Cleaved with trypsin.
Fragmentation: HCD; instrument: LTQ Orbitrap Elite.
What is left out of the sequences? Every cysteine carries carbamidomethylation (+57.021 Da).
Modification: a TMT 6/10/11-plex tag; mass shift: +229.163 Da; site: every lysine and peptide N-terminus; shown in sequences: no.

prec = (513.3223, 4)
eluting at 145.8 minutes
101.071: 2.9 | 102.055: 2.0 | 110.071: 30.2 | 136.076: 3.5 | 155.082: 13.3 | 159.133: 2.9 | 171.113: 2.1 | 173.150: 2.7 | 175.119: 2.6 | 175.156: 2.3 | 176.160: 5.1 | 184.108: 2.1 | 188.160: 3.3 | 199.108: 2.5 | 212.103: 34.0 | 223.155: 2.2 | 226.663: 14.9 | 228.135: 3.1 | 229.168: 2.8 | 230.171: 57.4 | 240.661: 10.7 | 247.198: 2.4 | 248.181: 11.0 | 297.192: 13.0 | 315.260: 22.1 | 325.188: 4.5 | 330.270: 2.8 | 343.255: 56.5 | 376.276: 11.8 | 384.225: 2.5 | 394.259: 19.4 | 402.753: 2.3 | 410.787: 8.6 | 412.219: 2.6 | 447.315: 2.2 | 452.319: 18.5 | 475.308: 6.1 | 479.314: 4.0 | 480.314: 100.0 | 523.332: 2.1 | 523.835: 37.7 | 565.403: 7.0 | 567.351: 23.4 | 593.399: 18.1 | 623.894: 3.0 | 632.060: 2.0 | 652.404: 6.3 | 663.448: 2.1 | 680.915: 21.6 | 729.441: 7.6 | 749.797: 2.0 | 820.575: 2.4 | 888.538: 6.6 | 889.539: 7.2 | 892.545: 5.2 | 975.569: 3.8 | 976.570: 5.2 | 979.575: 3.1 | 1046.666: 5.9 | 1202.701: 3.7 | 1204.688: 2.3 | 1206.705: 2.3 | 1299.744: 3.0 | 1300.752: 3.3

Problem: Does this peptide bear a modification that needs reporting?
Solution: Modifications to report: none.

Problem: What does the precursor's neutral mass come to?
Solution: 2049.260 Da, which is the difference m/z − 1.00728 multiplied by 4.

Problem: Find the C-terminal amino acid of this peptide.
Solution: Lysine [K].

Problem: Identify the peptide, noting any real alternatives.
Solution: IHIPGGLSPESKK (very high)

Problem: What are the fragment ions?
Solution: 102.06 = immonium E; 110.07 = immonium H; 155.08 = int. PG; 171.11 = int. GL; 212.10 = int. PGG; 228.14 = int. GGL; 230.17 = whole tag; 240.66 = b2++; 315.26 = a1+; 325.19 = int. IPGG; 343.26 = b1+; 376.28 = y1+; 402.75 = b6++; 410.79 = y3++; 412.22 = int. PGGLS; 452.32 = a2+; 475.31 = y4++; 480.31 = b2+; 523.84 = y5++; 565.40 = a3+; 567.35 = y6++; 593.40 = b3+; 623.89 = y7++; 652.40 = y8++; 680.92 = y9++; 729.44 = y10++; 1046.67 = y5+

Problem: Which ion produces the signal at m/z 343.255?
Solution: The ion b1+ gives the peak at m/z 343.255; it corresponds to the first residue (I), charge 1+.

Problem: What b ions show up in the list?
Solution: b1, b2, b3 and b6.

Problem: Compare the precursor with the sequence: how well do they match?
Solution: Theory gives m/z 513.3212; the error is then +2.2 ppm.